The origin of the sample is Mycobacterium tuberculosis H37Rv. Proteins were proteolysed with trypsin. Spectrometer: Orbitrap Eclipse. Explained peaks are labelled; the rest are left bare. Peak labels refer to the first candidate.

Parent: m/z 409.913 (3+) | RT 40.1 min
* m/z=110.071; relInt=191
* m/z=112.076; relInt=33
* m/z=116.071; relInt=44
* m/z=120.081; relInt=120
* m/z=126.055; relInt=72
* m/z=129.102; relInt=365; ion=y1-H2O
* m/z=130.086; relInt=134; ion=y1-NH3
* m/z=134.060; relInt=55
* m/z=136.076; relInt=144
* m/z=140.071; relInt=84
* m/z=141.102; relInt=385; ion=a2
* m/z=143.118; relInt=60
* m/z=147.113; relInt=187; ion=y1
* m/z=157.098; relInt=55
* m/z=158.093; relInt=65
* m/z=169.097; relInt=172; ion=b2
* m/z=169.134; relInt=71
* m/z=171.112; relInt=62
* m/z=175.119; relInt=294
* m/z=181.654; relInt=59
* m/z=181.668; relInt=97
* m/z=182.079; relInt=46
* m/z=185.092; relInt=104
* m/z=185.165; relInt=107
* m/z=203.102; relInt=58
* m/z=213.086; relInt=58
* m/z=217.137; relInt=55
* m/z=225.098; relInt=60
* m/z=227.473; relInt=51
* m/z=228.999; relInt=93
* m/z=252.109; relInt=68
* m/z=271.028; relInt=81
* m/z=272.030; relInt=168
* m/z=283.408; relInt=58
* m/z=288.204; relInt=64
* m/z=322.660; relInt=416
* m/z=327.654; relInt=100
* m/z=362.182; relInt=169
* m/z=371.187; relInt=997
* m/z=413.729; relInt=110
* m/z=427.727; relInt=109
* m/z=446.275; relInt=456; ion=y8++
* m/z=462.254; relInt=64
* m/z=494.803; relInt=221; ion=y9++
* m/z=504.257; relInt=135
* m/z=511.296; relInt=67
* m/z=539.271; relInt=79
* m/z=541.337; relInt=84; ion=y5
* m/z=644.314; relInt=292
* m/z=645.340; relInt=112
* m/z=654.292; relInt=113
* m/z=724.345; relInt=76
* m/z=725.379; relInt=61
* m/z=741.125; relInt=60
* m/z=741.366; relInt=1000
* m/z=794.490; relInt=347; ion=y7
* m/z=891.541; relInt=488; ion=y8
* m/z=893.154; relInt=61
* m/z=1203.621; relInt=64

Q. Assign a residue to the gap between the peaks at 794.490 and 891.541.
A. The two peaks differ by 97.051; this matches proline (P), residue mass 97.053.

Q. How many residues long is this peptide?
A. Peptide length = 12 residues.

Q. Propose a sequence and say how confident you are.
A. APAPPPRPPTVK (firm, 99%)

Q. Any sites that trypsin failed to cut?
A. None.

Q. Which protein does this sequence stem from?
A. Carboxypeptidase Rv3627c (Rv3627c, O06380), residues 43 to 54.

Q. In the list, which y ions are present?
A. y1, y5, y7, y8 and y9.